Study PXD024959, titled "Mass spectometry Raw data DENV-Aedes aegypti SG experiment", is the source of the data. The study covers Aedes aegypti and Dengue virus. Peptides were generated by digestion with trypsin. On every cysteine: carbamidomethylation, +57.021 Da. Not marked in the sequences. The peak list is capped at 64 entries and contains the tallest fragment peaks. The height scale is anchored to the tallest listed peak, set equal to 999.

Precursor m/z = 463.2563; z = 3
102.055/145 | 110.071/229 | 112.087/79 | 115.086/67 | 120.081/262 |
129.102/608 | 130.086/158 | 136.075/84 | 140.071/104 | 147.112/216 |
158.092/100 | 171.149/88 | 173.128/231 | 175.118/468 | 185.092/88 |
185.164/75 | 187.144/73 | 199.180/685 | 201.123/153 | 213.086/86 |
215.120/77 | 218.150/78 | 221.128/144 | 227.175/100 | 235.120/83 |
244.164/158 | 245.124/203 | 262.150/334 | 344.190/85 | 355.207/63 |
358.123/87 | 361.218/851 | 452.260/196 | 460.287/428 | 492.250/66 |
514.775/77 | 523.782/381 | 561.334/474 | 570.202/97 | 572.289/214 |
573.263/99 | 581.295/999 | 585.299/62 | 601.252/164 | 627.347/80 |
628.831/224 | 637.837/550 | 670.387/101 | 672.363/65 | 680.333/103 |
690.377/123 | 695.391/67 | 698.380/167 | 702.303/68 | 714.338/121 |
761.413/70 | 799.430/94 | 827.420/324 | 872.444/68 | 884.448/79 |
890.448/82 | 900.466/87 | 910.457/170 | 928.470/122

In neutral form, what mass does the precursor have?
The calculation (m/z − 1.00728) × 3 returns 1386.747 Da.

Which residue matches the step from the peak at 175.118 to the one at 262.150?
Measured gap 87.032 versus residue mass 87.032: a match to serine (S).

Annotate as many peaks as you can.
- 175.12: y1
- 262.15: y2
- 361.22: y3
- 460.29: y4
- 561.33: y5
- 690.38: y6
- 761.41: y7
- 890.45: y8
- 523.78: y9(2+)
- 581.30: y10(2+)
- 637.84: y11(2+)
- 227.18: b2
- 627.35: b5
- 698.38: b6
- 827.42: b7
- 928.47: b8
- 158.09: y1-17
- 245.12: y2-17
- 344.19: y3-17
- 672.36: y6-18
- 872.44: y8-18
- 514.78: y9-18(2+)
- 572.29: y10-18(2+)
- 628.83: y11-18(2+)
- 910.46: b8-18
- 199.18: a2
- 670.39: a6
- 799.43: a7
- 173.13: int TV-28
- 201.12: int TV
- 102.06: immonium E
- 112.09: immonium R-17

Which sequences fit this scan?
LIDREAETVVSR, 99%

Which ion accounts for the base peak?
The peak at m/z 581.295 is y10(2+): the last 10 residues (DREAETVVSR), charge 2+.

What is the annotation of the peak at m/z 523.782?
The peak at m/z 523.782 is the ion y9(2+), which here means the last 9 residues (REAETVVSR), charge 2+.

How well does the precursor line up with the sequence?
A theoretical m/z of 463.2562 puts the error at +0.3 ppm.